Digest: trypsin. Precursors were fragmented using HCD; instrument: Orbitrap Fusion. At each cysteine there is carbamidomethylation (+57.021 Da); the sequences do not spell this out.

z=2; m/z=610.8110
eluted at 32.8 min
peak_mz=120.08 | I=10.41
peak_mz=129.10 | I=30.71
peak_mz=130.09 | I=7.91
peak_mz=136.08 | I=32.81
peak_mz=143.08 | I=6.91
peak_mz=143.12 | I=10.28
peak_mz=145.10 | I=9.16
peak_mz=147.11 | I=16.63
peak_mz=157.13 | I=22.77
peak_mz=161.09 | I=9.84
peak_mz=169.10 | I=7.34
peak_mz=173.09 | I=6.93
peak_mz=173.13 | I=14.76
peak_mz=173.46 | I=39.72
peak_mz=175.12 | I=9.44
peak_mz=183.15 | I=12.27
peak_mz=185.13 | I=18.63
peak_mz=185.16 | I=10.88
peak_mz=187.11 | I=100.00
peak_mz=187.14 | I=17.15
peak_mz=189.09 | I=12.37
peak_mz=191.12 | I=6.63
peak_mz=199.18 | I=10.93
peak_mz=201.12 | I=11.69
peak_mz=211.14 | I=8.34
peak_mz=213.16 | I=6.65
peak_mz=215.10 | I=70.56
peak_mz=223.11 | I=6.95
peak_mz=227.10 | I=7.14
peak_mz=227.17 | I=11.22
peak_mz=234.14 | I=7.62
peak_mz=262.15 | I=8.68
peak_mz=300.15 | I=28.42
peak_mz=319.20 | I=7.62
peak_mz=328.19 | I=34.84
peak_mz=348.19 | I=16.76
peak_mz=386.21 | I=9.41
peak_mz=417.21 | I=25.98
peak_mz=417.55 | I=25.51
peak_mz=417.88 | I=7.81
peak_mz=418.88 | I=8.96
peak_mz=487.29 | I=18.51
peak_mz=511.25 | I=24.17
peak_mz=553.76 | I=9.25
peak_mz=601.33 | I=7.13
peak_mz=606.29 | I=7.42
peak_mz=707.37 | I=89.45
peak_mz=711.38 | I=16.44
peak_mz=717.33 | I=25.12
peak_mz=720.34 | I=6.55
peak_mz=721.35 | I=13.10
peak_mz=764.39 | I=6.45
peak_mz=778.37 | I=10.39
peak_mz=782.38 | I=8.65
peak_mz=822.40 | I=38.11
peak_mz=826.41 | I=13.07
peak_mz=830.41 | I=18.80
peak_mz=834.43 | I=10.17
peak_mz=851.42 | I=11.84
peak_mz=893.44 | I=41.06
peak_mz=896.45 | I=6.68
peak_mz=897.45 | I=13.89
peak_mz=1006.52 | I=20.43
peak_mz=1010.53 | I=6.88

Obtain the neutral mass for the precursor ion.
1219.607 Da, found by subtracting 1.00728 from the m/z and multiplying the difference by 2.

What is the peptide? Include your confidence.
DVLADPVYNSK
Confidence: 0.99

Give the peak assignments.
147.11 y1
234.14 y2
348.19 y3
511.25 y4
707.37 y6
822.40 y7
893.44 y8
1006.52 y9
215.10 b2
328.19 b3
129.10 y1-H2O
130.09 y1-NH3
187.11 a2
157.13 int. LA-CO
185.13 int. LA
185.16 int. VL-CO
213.16 int. VL
300.15 int. LAD
136.08 imm Y